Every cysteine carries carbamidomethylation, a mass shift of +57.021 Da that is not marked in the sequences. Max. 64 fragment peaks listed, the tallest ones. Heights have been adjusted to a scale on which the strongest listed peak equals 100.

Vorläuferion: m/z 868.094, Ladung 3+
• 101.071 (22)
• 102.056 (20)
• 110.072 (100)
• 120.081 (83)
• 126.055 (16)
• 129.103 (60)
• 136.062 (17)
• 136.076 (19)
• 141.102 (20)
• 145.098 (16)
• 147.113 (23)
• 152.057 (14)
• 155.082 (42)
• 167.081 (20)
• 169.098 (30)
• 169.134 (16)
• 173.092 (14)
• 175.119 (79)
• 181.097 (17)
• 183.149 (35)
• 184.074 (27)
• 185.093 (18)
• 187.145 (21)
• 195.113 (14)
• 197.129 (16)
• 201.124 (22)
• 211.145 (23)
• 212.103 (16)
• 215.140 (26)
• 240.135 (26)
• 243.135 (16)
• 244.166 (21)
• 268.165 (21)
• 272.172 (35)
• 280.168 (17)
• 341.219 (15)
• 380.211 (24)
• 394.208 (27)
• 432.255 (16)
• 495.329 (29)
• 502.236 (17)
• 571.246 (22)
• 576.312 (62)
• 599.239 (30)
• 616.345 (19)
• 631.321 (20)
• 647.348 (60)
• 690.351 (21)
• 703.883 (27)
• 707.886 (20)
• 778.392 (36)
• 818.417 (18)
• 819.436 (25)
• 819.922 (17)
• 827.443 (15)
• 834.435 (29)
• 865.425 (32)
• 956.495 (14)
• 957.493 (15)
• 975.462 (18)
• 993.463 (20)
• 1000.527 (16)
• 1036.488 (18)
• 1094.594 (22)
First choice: KLIGT[Phospho]PPPPLLEDDGNSMAGSASVR
P(correct): 90%
Theoretical neutral mass: 2601.2510 Da | Backbone bonds with an ion: 10 of 24 | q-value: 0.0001 | Protein: VPS9 domain-containing protein (NCU06435, U9W2R8) | Protein positions: 503-527 | Taxon: Neurospora crassa | Order not shown by the fragments: K1-P6, P8-L10, L11-D14, G15-N16, G20-S21, A22-V24
Identified fragments: Imm-E (102.06) | b3-H2O++ (169.13) | y1+ (175.12) | b7++ (394.21) | y4+ (432.26) | b5-H3PO4+ (495.33) | y6+ (576.31) | y7+ (647.35) | b6+ (690.35) | y8+ (778.39) | y9+ (865.43) | y11+ (1036.49) | b10+ (1094.59)

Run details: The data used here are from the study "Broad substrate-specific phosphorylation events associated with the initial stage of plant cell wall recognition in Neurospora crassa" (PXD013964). Taxonomy: Neurospora crassa. Cleavage enzyme: trypsin. The instrument used was Q Exactive.